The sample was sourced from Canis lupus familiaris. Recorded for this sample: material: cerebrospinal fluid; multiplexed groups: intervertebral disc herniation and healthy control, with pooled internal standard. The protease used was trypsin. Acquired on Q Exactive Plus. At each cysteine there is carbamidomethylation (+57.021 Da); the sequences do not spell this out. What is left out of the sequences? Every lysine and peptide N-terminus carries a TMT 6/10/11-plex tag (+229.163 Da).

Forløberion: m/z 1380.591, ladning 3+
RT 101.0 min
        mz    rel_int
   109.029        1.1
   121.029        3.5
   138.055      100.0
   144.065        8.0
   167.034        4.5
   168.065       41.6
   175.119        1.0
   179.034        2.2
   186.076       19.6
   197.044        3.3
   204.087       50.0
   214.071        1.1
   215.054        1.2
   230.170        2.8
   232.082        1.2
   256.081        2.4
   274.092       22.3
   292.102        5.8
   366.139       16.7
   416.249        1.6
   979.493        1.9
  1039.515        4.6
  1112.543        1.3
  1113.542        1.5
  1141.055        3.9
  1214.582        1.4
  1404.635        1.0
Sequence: no peptide assigned